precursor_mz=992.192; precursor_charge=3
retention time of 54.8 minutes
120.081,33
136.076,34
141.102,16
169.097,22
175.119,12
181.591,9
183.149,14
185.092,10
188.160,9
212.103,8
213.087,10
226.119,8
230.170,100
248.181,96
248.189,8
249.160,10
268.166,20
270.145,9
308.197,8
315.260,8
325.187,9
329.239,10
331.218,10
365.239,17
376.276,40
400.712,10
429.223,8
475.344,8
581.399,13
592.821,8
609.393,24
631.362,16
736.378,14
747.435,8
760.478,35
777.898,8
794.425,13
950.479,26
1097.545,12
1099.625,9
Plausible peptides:
- [TMT6plex]-INSNYEFC[Carbamidomethyl]DTYPAVIVVPTSVK[TMT6plex] (about even)
Fragment assignments:
m/z 120.081: F immonium
m/z 136.076: Y immonium
m/z 230.170: cleaved tag
m/z 268.166: int(PAV)
m/z 315.260: a(1)+
m/z 376.276: y(1)+
m/z 475.344: y(2)+
m/z 760.478: y(5)+
m/z 950.479: b(6)+
m/z 1097.545: b(7)+

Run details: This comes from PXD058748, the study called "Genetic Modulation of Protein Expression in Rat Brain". Sample: Rattus norvegicus. Experimental condition: material: whole brain. Proteins were cut into peptides with trypsin. Instrument and fragmentation method: Orbitrap Fusion, HCD.